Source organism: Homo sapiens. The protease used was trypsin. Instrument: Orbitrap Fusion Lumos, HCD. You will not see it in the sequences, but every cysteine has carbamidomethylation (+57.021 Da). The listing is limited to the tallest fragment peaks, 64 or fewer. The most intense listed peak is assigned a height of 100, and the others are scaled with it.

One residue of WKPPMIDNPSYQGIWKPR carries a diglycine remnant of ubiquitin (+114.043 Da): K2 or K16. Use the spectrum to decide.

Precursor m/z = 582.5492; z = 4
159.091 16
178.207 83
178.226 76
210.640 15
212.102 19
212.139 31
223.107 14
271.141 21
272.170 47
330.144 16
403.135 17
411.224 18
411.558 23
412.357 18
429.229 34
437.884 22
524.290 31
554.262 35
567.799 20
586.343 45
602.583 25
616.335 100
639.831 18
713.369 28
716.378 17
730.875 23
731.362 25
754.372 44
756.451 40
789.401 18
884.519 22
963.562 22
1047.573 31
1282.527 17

Localized to K2: WK[GG]PPMIDNPSYQGIWKPR. The fragment evidence, y4 at 586.343, y10++ at 616.335 and b5 at 754.372, agrees with K2 but not with K16.

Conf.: 0.99
Annotated peaks: imm W 159.09; internal NP 212.10; y2 272.17; y10+++ 411.22; y10+++ iso1 411.56; b2 429.23; y8++ 524.29; internal PPMID 554.26; y9++ 567.80; y4 586.34; y10++ 616.34; y12++ 730.88; b5 754.37; y6 756.45; y7 884.52; y8 1047.57